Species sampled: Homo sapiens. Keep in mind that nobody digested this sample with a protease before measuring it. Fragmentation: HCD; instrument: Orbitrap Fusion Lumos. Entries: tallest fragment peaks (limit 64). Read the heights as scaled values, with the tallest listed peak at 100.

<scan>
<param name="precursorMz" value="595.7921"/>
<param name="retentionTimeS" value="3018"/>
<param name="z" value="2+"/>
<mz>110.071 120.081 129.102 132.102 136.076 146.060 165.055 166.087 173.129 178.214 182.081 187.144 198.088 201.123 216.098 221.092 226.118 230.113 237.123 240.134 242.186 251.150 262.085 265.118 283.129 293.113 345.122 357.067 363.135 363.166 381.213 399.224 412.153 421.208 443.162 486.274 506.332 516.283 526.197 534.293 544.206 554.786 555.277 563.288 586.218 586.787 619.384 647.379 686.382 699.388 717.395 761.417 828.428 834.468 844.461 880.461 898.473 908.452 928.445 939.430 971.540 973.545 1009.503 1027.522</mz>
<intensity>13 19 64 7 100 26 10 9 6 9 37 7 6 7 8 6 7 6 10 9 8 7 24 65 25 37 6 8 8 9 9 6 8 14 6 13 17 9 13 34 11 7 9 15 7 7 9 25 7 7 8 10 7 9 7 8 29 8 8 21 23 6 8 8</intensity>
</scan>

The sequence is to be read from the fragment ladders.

The neutral mass of the precursor (m/z 595.7921, 2+) is 1189.570 Da.

For the y series, read from the C-terminus and start from water plus a proton (19.018):
y1 182.081: +163.063 = Y
y2 283.129: +101.048 = T
y4 544.206: +261.077 = a gap that fits M(+15.99) + N (order open)
y 898.473: +354.267 = an unresolved gap
y 1027.522: +129.049 = E
MH+ minus the last y ion: 163.05 = Y

b series, read from the N-terminus, starting from a proton (1.007):
b2 293.113: +292.106 = a gap that fits E + Y (order open)
b3 421.208: +128.095 = K
b4 534.293: +113.085 = L/I
b5 647.379: +113.086 = L/I
b6 761.417: +114.038 = N
b7 908.452: +147.035 = M(+15.99)
b8 1009.503: +101.051 = T
Step from the last b ion to MH+ less water: 163.06 = Y

Record: peptide YEKLINM[Oxidation]TY, matched; mass 1189.569 Da, calculated. The steps do not tell L from I, so the letters chosen there are not shown by the ladders.

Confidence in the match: secure, 99%
Ion assignments: 182.08 y1 +Y, 283.13 y2 +T, 544.21 y4 +NM[Oxidation], 898.47 y7 +KLI, 1027.52 y8 +E, 293.11 b2 +YE, 421.21 b3 +K, 534.29 b4 +L, 647.38 b5 +I, 761.42 b6 +N, 381.21 b6^2+, 908.45 b7 +M[Oxidation], 1009.50 b8 +T, 412.15 y3-H2O, 526.20 y4-H2O, 834.47 y7-CH4SO, 880.46 y7-H2O, 516.28 b4-H2O, 844.46 b7-CH4SO, 265.12 a2, 619.38 a5, 586.79 parent-H2O^2+, 242.19 KL internal, 262.09 NM[Oxidation] internal, 345.12 NM[Oxidation]T-H2O internal, 363.14 NM[Oxidation]T internal, 136.08 imm Y